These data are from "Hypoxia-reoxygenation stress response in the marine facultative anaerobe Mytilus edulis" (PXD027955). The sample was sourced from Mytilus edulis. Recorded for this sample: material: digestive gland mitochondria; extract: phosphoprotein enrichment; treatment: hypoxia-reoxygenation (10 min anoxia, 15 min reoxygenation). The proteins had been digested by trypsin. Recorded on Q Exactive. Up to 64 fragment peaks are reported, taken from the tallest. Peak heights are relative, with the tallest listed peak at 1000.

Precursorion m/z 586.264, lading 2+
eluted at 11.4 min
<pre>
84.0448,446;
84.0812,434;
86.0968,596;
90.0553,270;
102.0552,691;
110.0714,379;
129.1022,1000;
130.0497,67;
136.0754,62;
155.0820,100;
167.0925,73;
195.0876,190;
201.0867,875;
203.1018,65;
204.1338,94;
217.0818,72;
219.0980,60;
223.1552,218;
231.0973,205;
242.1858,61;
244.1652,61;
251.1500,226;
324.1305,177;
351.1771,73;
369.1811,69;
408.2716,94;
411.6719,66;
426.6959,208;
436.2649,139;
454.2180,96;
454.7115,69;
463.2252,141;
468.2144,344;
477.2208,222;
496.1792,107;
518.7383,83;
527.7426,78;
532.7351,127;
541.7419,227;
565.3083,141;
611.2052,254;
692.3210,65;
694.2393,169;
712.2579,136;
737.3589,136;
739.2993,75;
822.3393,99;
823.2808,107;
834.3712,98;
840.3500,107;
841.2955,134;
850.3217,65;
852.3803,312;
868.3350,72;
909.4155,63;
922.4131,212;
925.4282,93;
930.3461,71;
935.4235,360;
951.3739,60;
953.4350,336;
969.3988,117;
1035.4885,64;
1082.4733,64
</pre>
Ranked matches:
1. LKGHEGDDTEA: 0.99
Modified residues: none
Formula: C47H74N14O21
Theoretical neutral mass: 1170.5153 Da
Backbone bonds with an ion: 7 of 10
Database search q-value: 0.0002
From protein: ARRB (MEDL_37092, A0A8S3SZS6)
Location: 419-429
Order not shown by the fragments: L1-K2, G3-H4, G6-D7
Ions assigned:
y1 90.0553
y2 219.0980
y9 930.3461
b2 242.1858
b4 436.2649
b5 565.3083
b7 737.3589
b7²⁺ 369.1811
b8 852.3803
b8²⁺ 426.6959
b9 953.4350
b9²⁺ 477.2208
b10 1082.4733
b10²⁺ 541.7419
y2-H2O 201.0867
b8-H2O 834.3712
b9-H2O 935.4235
b9-H2O²⁺ 468.2144
b10-H2O²⁺ 532.7351
a4 408.2716
int(GH-CO) 167.0925
int(GH) 195.0876
int(TE-CO) 203.1018
int(DT) 217.0818
int(TE) 231.0973
int(GHE) 324.1305
immonium E-H2O 84.0448
immonium K-NH3 84.0812
immonium L/I 86.0968
immonium E 102.0552
immonium H 110.0714